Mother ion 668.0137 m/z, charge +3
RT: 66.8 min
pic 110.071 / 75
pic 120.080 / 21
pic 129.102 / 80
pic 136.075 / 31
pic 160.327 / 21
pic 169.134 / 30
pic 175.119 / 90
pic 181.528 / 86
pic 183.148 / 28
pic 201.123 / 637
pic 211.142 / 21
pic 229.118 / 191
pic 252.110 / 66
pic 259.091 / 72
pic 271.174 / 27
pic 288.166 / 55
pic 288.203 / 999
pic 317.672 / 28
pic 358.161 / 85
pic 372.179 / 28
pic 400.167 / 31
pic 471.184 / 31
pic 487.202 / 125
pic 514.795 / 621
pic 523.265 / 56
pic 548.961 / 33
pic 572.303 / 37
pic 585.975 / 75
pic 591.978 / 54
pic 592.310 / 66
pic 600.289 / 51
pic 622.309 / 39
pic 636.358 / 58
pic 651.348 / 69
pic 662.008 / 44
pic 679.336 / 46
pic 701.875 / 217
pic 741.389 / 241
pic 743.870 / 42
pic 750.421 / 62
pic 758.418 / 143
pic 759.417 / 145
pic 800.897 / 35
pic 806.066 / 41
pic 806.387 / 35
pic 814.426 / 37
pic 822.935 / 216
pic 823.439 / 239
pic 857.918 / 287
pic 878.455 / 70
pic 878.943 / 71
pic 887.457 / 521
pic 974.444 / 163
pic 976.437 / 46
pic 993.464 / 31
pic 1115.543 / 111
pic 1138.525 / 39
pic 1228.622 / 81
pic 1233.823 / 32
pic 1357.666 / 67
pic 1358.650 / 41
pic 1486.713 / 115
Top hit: DIEEIMKDIRNLEDIR (prob. 99%)
Modifications: none
Formula: C84H144N24O30S
Theoretical neutral mass: 2001.0201 Da
Precursor neutral mass: 2001.019 Da
Residues the ladder does not order: D1-I2, I9-N11, L12-D14
Ions assigned:
pic 110.071 / 75 [?]
pic 120.080 / 21 [?]
pic 129.102 / 80 [?]
pic 136.075 / 31 [?]
pic 160.327 / 21 [?]
pic 169.134 / 30 [?]
pic 175.119 / 90 [y1]
pic 181.528 / 86 [?]
pic 183.148 / 28 [?]
pic 201.123 / 637 [a2]
pic 211.142 / 21 [?]
pic 229.118 / 191 [b2]
pic 252.110 / 66 [?]
pic 259.091 / 72 [int EE]
pic 271.174 / 27 [y2-NH3]
pic 288.166 / 55 [?]
pic 288.203 / 999 [y2]
pic 317.672 / 28 [?]
pic 358.161 / 85 [b3]
pic 372.179 / 28 [?]
pic 400.167 / 31 [?]
pic 471.184 / 31 [?]
pic 487.202 / 125 [b4]
pic 514.795 / 621 [y8++]
pic 523.265 / 56 [?]
pic 548.961 / 33 [y13+++]
pic 572.303 / 37 [y9++]
pic 585.975 / 75 [?]
pic 591.978 / 54 [y14+++]
pic 592.310 / 66 [y14+++ isotope]
pic 600.289 / 51 [b5]
pic 622.309 / 39 [?]
pic 636.358 / 58 [y10++]
pic 651.348 / 69 [?]
pic 662.008 / 44 [precursor-H2O+++]
pic 679.336 / 46 [b11++]
pic 701.875 / 217 [y11++]
pic 741.389 / 241 [y6-H2O]
pic 743.870 / 42 [?]
pic 750.421 / 62 [?]
pic 758.418 / 143 [y12++]
pic 759.417 / 145 [?]
pic 800.897 / 35 [?]
pic 806.066 / 41 [?]
pic 806.387 / 35 [?]
pic 814.426 / 37 [y13-NH3++]
pic 822.935 / 216 [y13++]
pic 823.439 / 239 [y13++ isotope]
pic 857.918 / 287 [b14++]
pic 878.455 / 70 [y14-H2O++]
pic 878.943 / 71 [y14-NH3++]
pic 887.457 / 521 [y14++]
pic 974.444 / 163 [b8]
pic 976.437 / 46 [?]
pic 993.464 / 31 [?]
pic 1115.543 / 111 [?]
pic 1138.525 / 39 [?]
pic 1228.622 / 81 [?]
pic 1233.823 / 32 [?]
pic 1357.666 / 67 [b11]
pic 1358.650 / 41 [?]
pic 1486.713 / 115 [?]

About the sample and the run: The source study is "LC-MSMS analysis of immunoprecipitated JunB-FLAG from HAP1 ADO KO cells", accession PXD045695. The sample material stems from Homo sapiens. Experimental condition: strain: HAP1; material: cells; genotype: ADO knockout, transfected with JUNB-FLAG plasmid; health: chronic myelogenous leukemia derived cell line; treatment: non-targeting control siRNA; dose: 25 nM siRNA; medium: IMDM; extract: JUNB-FLAG immunoprecipitation (Flag-Trap), Arg-C digest. The spectra come from Orbitrap Eclipse, and fragmentation was by HCD.